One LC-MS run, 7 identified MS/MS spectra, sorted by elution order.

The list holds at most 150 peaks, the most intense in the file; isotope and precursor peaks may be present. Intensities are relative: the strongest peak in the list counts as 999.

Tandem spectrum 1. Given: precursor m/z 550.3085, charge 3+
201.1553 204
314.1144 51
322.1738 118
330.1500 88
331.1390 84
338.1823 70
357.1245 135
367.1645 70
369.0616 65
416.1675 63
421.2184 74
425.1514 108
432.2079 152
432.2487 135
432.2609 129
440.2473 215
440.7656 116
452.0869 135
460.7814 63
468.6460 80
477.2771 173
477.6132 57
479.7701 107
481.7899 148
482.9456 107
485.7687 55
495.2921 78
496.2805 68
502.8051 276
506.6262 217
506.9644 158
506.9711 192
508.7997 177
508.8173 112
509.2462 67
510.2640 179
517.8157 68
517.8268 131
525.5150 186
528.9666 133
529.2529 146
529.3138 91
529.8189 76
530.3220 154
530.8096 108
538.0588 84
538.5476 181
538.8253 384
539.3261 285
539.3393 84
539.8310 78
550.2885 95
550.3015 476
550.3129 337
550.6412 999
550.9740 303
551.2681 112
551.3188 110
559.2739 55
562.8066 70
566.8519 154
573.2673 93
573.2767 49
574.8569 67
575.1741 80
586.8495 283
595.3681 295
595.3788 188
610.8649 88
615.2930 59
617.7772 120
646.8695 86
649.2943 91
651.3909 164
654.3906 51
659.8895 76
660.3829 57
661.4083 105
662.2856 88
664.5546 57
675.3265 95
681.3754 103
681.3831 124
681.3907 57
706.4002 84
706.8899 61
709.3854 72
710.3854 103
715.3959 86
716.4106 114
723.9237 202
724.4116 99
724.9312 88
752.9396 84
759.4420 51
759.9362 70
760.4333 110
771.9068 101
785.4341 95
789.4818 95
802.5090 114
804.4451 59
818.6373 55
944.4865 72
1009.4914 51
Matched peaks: 538.83 y10²⁺ | 595.37 y11²⁺ | 539.33 y10²⁺ iso1 | 586.85 y11-NH3²⁺ | 506.63 y14³⁺ | 723.92 y13²⁺ | 506.96 y14³⁺ iso1 | 530.32 y10-NH3²⁺ | 481.79 y9-NH3²⁺ | 432.25 y8-NH3²⁺ | 440.77 y8²⁺ | 482.95 y13³⁺ | 573.27 b5 | 715.40 y13-NH3²⁺ | 331.14 b3 | 539.83 y10²⁺ iso2 | 659.89 y12²⁺ | 314.11 b3-NH3 | 759.44 y14²⁺
Top candidate: MAQELPVPGRARAPR - 90%
Molecular formula: C70H121N25O19S; Explained intensity: 22%; Species: Mus musculus

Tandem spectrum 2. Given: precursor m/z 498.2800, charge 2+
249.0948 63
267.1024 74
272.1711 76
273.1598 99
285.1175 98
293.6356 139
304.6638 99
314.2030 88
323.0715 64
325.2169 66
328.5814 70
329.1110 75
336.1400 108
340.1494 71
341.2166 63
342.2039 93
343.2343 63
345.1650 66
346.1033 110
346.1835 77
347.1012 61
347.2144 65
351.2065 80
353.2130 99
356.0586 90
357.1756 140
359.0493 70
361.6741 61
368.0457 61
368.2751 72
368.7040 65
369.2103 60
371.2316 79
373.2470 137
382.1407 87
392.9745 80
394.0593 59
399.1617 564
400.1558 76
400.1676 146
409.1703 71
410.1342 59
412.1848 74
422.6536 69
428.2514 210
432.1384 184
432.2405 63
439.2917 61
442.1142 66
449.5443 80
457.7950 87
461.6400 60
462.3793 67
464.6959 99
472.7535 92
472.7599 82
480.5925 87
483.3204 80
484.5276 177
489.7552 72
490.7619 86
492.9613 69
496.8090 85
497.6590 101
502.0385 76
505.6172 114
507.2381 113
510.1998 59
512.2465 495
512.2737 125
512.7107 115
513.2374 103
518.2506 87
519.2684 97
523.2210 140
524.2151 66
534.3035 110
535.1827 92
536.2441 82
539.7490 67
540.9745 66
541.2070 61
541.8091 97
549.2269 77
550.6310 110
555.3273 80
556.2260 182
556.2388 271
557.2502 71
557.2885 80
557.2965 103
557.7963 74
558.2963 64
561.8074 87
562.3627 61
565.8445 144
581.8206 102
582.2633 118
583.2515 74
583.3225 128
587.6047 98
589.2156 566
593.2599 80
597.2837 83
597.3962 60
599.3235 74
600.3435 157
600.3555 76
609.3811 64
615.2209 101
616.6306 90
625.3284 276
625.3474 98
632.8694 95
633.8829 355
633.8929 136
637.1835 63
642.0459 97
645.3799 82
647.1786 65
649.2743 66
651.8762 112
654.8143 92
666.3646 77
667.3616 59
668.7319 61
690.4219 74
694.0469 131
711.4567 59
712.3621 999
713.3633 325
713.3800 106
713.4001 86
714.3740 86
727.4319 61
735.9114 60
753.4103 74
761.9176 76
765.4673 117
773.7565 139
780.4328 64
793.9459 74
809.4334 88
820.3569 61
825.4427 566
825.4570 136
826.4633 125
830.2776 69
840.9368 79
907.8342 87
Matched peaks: 712.36 y6 | 825.44 y7 | 399.16 y3 | 512.25 y4 | 713.36 y6 iso1 | 625.33 y5 | 428.25 internal-SLIN | 400.17 y3 iso1 | 357.18 internal-INE | 353.21 b4-H2O | 285.12 y2 | 382.14 y3-NH3 | 371.23 b4 | 341.22 internal-LIN | 343.23 a4 | 597.40 b6
Top candidate: GILSLINEH - 99%
Molecular formula: C44H74N12O14; Explained intensity: 25%

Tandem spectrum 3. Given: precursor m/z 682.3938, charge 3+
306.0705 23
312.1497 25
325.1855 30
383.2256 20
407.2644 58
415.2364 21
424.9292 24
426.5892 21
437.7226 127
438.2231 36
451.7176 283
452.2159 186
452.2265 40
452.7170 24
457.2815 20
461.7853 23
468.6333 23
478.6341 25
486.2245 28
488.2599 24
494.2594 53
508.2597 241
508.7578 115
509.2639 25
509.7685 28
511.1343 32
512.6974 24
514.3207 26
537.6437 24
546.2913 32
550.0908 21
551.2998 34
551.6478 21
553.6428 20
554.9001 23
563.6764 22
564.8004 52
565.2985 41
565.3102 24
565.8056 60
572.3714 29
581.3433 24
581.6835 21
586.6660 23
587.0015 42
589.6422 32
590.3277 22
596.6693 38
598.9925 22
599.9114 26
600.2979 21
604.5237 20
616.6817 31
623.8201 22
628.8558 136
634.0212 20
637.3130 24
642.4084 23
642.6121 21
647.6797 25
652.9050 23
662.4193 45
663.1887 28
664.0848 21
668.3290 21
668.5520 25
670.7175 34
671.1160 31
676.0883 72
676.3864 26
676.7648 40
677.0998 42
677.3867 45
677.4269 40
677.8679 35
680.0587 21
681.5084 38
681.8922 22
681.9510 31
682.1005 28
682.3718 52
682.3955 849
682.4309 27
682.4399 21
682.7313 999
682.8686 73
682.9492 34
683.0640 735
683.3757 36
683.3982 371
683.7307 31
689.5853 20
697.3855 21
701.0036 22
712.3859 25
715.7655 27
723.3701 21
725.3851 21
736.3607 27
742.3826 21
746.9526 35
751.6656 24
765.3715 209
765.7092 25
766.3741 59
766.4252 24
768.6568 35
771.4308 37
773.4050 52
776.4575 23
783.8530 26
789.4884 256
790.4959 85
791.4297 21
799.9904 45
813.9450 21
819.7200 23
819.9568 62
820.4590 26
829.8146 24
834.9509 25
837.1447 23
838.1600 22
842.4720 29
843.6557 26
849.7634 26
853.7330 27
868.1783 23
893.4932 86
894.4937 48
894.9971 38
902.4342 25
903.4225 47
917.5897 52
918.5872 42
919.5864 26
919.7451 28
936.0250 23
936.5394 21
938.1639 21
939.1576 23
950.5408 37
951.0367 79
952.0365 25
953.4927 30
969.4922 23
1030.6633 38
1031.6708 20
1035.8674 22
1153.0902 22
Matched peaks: 682.73 prec³⁺ iso1 | 682.40 prec³⁺ | 683.06 prec³⁺ iso2 | 683.40 prec³⁺ iso3 | 451.72 b7²⁺ | 789.49 y7 | 508.26 b8²⁺ | 765.37 b6 | 452.22 b7²⁺ iso1 | 628.86 b10²⁺ | 508.76 b8²⁺ iso1 | 893.49 b15²⁺ | 790.50 y7 iso1 | 819.96 b14²⁺ | 766.37 b6 iso1 | 407.26 y3 | 564.80 b9²⁺ | 917.59 y8 | 677.39 b11²⁺ | 918.59 y8 iso1 | 565.30 b9²⁺ iso1 | 1030.66 y9 | 572.37 y10²⁺ | 509.77 b8²⁺ iso3 | 820.46 b14²⁺ iso1 | 919.59 y8 iso2 | 676.39 prec-H2O³⁺ | 509.26 b8²⁺ iso2 | 902.43 b7 | 712.39 b12-NH3²⁺ | 452.72 b7²⁺ iso2 | 637.31 b5 | 1031.67 y9 iso1
Top candidate: (ac)-SFRFGQHLIKPSVVFLK - 99%
Molecular formula: C99H153N25O22; Explained intensity: 60%

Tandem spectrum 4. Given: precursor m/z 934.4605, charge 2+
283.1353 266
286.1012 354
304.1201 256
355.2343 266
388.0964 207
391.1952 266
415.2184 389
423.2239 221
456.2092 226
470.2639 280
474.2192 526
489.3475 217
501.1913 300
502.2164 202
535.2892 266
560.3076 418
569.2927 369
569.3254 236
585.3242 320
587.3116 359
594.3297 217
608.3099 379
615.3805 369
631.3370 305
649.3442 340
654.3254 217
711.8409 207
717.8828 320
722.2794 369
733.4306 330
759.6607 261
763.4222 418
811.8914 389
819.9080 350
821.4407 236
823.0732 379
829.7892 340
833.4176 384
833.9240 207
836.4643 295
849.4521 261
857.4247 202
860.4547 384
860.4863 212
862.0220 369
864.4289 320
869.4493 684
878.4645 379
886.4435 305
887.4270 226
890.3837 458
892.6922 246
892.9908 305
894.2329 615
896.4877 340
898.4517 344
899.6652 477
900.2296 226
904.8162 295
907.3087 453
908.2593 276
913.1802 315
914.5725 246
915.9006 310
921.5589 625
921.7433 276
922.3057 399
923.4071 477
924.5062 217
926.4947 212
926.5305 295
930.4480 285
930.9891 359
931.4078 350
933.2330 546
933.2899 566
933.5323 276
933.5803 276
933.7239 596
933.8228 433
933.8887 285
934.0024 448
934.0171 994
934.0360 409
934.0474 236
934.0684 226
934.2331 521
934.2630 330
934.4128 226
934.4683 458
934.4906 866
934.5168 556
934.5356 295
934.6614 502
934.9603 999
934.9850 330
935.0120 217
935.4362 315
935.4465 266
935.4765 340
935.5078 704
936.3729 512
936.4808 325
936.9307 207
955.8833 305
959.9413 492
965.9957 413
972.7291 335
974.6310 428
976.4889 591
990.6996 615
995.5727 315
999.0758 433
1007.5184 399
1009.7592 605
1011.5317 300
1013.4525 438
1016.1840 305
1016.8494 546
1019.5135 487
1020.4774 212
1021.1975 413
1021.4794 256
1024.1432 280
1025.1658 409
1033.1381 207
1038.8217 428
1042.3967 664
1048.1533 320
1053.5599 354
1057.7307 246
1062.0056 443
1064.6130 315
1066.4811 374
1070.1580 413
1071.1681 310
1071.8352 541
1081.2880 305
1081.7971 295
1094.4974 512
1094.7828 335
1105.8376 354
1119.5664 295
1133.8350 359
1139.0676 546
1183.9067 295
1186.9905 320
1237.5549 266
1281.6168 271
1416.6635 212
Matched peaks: 474.22 b5 | 560.31 y5 | 569.29 b6-H2O | 587.31 b6 | 286.10 b3-H2O | 631.34 y6 | 1281.62 y11 | 1237.55 b11 | 849.45 b8 | 304.12 b3 | 821.44 a8 | 456.21 b5-H2O
Top candidate: SESIGIYVQEMAKLDAN - 90%
Molecular formula: C80H130N20O29S; Explained intensity: 7%; Species: Mus musculus

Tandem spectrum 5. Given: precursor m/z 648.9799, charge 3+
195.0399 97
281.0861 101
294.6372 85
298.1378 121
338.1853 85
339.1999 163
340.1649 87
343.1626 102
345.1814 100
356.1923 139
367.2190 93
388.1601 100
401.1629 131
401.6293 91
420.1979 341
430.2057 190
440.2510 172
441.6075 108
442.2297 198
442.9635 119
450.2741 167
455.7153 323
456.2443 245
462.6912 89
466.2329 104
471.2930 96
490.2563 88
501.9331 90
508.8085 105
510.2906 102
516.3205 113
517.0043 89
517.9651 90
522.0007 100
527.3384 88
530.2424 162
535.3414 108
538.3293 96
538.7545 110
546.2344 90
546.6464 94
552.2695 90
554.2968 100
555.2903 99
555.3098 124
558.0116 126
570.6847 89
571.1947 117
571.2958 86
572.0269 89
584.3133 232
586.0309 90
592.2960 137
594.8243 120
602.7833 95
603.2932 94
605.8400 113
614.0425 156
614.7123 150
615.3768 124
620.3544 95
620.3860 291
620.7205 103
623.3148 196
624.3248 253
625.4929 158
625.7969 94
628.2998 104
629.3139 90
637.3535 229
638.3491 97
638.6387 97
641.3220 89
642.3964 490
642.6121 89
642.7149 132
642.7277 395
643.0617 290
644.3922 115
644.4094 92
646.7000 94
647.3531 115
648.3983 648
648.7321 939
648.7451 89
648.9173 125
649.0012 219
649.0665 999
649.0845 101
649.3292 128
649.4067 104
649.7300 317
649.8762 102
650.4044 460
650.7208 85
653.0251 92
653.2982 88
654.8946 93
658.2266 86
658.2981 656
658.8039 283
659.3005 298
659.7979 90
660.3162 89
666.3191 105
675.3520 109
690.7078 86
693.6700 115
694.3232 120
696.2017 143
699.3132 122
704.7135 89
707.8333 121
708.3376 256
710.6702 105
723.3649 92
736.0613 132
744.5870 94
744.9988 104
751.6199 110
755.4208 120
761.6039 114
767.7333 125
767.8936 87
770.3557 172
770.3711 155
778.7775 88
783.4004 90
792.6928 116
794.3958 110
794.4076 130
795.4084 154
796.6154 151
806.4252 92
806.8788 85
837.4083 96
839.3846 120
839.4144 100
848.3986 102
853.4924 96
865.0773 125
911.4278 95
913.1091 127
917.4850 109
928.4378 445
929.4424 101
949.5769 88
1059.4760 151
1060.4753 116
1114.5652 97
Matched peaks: 928.44 b10 | 623.31 b7-H2O | 440.25 b5 | 339.20 b4 | 770.37 b8 | 1059.48 b11 | 401.16 y4-NH3 | 839.38 b9-H2O | 1060.48 b11 iso1 | 929.44 b10 iso1 | 554.30 b6 | 911.43 b10-NH3 | 641.32 b7
Top candidate: PVAATNSESAMQQVLDNLG - 90%
Molecular formula: C80H133N23O31S; Explained intensity: 9%; Species: Mus musculus

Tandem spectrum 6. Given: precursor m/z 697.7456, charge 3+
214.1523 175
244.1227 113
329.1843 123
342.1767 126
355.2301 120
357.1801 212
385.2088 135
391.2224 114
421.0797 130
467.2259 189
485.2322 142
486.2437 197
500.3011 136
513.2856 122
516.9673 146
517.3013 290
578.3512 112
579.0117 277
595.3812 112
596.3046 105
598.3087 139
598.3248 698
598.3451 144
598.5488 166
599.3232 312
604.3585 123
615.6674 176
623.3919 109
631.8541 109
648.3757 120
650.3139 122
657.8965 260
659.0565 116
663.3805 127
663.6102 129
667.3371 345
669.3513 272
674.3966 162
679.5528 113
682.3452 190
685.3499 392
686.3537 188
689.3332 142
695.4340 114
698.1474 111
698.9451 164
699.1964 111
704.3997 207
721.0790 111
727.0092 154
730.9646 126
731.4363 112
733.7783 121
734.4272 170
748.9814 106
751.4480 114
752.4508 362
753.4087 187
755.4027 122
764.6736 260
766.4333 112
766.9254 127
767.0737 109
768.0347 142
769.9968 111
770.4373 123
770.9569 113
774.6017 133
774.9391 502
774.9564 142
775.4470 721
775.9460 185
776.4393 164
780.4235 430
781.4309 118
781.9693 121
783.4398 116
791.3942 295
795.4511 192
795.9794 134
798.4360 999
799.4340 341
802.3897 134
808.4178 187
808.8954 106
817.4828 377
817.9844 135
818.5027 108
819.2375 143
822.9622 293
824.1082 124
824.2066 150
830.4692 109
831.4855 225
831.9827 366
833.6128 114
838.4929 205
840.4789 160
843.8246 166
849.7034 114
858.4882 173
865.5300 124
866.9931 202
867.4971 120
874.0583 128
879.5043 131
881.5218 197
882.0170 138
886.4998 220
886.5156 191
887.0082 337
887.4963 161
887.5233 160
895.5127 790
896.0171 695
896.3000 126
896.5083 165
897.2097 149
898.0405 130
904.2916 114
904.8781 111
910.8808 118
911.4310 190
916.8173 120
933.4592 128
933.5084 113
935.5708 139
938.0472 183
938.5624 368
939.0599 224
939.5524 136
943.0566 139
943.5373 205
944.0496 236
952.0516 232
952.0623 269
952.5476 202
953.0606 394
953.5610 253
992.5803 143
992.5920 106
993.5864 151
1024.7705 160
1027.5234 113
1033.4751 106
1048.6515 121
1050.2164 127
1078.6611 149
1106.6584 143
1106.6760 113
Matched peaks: 798.44 b7 | 895.51 b18²⁺ | 775.45 b15²⁺ iso1 | 598.32 b5 | 896.02 b18²⁺ iso1 | 774.94 b15²⁺ | 780.42 b7-H2O | 685.35 b6 | 831.98 b16²⁺ iso1 | 667.34 b6-H2O | 799.43 b7 iso1 | 887.01 b18-NH3²⁺ | 599.32 b5 iso1 | 822.96 b16-NH3²⁺ | 952.05 b19²⁺ | 831.49 b16²⁺ | 886.50 b18-H2O²⁺ | 357.18 b3 | 943.54 b19-NH3²⁺ | 866.99 b17²⁺ | 952.55 b19²⁺ iso1 | 467.23 b4-H2O | 686.35 b6 iso1 | 775.95 b15²⁺ iso2 | 858.49 b17-NH3²⁺ | 485.23 b4 | 943.06 b19-H2O²⁺ | 342.18 internal-INGG | 329.18 a3 | 604.36 b11²⁺ | 770.44 a7 | 867.50 b17²⁺ iso1 | 781.43 b7-H2O iso1 | 695.43 y15-NH3²⁺ | 766.43 b15-NH3²⁺
Top candidate: (ac)-ADKQISLPAKLINGGIAGLIG - 99%
Molecular formula: C94H163N25O28; Explained intensity: 37%; Species: Mus musculus

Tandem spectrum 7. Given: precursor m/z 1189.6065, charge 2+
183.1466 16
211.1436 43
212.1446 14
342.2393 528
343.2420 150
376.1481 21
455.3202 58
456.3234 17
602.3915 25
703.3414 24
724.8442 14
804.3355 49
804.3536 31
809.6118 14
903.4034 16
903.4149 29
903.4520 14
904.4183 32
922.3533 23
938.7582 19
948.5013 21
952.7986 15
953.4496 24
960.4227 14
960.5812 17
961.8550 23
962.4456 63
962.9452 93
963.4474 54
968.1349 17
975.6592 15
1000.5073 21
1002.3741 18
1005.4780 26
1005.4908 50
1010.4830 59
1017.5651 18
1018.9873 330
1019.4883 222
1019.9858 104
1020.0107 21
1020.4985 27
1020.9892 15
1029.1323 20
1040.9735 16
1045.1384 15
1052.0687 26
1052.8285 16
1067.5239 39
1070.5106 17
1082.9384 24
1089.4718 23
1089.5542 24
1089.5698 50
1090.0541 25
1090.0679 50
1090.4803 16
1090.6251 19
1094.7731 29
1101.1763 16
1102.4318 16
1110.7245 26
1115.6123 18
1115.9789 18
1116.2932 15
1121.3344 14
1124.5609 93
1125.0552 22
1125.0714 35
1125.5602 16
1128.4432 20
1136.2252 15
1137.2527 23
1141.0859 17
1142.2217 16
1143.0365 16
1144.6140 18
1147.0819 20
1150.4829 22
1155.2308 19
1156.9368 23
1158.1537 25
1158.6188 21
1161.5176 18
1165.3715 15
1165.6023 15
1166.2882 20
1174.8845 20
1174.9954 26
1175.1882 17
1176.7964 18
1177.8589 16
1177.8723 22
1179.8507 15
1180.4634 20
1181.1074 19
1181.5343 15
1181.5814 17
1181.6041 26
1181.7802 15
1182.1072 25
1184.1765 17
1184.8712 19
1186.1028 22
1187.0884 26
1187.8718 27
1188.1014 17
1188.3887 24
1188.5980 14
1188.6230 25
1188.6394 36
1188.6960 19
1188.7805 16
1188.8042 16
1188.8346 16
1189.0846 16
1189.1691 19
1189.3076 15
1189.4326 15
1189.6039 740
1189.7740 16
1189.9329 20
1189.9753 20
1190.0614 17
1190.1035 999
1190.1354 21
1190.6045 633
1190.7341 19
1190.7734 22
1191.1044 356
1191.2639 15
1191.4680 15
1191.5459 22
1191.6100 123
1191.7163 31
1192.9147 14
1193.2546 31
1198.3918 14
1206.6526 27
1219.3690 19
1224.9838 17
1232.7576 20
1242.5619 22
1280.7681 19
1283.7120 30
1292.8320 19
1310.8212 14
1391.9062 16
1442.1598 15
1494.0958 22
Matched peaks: 1189.60 prec²⁺ | 342.24 y3 | 1018.99 b18²⁺ | 1019.49 b18²⁺ iso1 | 343.24 y3 iso1 | 1019.99 b18²⁺ iso2 | 962.95 b17²⁺ iso1 | 962.45 b17²⁺ | 1010.48 b18-NH3²⁺ | 455.32 y4 | 963.45 b17²⁺ iso2 | 1089.57 y19²⁺ | 1090.07 y19²⁺ iso1 | 804.34 b7 | 211.14 internal-IP | 1067.52 b19²⁺ | 904.42 b8 iso1 | 903.41 b8 | 1181.60 prec-NH3²⁺ iso1 | 602.39 y5 | 1182.11 prec-NH3²⁺ iso2 | 953.45 b17-H2O²⁺ | 1089.47 b10 | 376.15 internal-PYD | 1181.11 prec-NH3²⁺ | 960.58 y8 | 456.32 y4 iso1 | 960.42 b9 | 212.14 internal-IP iso1
Top candidate: AEPYDDIVGETVEKTEFIPLL - 90%
Molecular formula: C109H168N22O37; Explained intensity: 39%; Species: Mus musculus

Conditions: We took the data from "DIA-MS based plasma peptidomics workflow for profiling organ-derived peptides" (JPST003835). This sample is of Mus musculus origin. Conditions of this sample: material: cerebellum; extract: endogenous peptide extract. Prep note: protease digestion skipped. Mass spectrometer used: timsTOF HT.